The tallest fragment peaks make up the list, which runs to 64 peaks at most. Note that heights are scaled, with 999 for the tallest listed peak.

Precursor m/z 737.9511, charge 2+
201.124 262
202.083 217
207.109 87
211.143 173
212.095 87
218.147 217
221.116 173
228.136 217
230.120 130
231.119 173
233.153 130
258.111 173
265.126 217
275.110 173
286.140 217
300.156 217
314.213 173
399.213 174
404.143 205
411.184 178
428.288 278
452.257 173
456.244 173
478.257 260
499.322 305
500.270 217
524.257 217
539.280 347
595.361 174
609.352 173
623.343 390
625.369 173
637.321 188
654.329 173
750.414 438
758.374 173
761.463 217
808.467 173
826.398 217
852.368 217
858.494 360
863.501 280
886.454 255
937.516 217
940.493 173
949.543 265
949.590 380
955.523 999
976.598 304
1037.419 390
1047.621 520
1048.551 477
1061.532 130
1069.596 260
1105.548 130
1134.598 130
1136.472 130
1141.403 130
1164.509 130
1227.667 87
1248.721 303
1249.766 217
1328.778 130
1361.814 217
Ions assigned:
218.15  y2 +AK
428.29  y4 +PL
499.32  y5 +A
949.59  y9
1248.72  y12 +GEI
1361.81  y13 +L
750.41  b7
863.50  b8 +L
976.60  b9 +I
1047.62  b10 +A
1328.78  b13 +PLA
201.12  y2-NH3
314.21  y3-NH3
300.16  LGE internal
What it could be:
  ILGEISHLIAPLAK (confidence 0.99)
Chemical formula: C69H119N17O18
Explained intensity: 27%
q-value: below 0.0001
Stretches of unproven order: G3-I5, S6-H7, P11-L12

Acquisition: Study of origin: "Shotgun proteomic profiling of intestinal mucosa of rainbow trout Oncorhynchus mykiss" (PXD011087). The sample was obtained from Oncorhynchus mykiss. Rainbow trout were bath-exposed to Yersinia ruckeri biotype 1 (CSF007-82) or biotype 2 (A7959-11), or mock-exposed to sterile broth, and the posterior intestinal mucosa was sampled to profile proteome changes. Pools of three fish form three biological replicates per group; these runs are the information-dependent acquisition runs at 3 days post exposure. Sample conditions: material: posterior intestinal mucosa; treatment: Yersinia ruckeri biotype 2 (A7959-11) bath exposure; time: 3 days post exposure; extract: FASP tryptic digest. Digestion enzyme: trypsin. Note that the instrument was TripleTOF 5600.